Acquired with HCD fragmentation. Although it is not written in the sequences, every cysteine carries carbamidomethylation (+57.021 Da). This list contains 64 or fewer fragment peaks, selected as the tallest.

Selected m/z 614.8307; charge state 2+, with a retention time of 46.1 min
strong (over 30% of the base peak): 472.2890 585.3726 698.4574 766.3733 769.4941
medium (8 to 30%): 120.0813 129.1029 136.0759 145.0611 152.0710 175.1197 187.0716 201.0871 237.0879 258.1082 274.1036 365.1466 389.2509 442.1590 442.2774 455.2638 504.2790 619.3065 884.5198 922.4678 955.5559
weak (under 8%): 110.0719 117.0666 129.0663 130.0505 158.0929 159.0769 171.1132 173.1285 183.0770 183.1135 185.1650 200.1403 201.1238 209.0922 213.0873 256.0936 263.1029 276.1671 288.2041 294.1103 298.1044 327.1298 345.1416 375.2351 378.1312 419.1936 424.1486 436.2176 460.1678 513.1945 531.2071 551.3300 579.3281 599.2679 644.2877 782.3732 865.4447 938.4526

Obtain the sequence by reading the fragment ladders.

The precursor has m/z 614.8307 and charge 2+, which gives a neutral mass of 1227.647 Da.

The y series is read from the C-terminus and starts from water plus a proton (19.018):
y1 175.1197: +156.1019 = R
y2 288.2041: +113.0844 = L/I
y3 375.2351: +87.0310 = S
y4 472.2890: +97.0539 = P
y5 585.3726: +113.0836 = L/I
y6 698.4574: +113.0848 = L/I
y7 769.4941: +71.0367 = A
y8 884.5198: +115.0257 = D
y9 955.5559: +71.0361 = A
Remainder from the last y ion to MH+: 273.10 = possibly C(+57.02) + L/I, or S + W (order not shown)

b fragments, read from the N-terminus, starting with one proton (1.007):
b2 145.0611: +144.0538 = possibly G + S (order not shown)
b3 274.1036: +129.0425 = E
b4 345.1416: +71.0380 = A
b5 460.1678: +115.0262 = D
b6 531.2071: +71.0393 = A
b7 644.2877: +113.0806 = L/I

Partial sequence: {144.0538}EADALLPSLR. Mass does not tell L from I, so L stands for either.

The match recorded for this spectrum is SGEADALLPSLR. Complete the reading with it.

144.0538: SG, 144.053 by calculation
Calculated mass 1227.646 Da; observed 1227.647 Da.

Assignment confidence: high, 99%
Fragment assignments: [(175.1197, "y1"), (288.2041, "y2"), (375.2351, "y3"), (472.2890, "y4"), (585.3726, "y5"), (698.4574, "y6"), (769.4941, "y7"), (884.5198, "y8"), (955.5559, "y9"), (145.0611, "b2"), (274.1036, "b3"), (345.1416, "b4"), (460.1678, "b5"), (531.2071, "b6"), (644.2877, "b7"), (158.0929, "y1-NH3"), (455.2638, "y4-NH3"), (256.0936, "b3-H2O"), (327.1298, "b4-H2O"), (442.1590, "b5-H2O"), (513.1945, "b6-H2O"), (117.0666, "a2"), (159.0769, "internal-GE-CO"), (173.1285, "internal-SL-CO"), (183.0770, "internal-EA-H2O"), (183.1135, "internal-SL-H2O"), (187.0716, "internal-GE"), (201.0871, "internal-EA"), (201.1238, "internal-SL"), (258.1082, "internal-GEA")]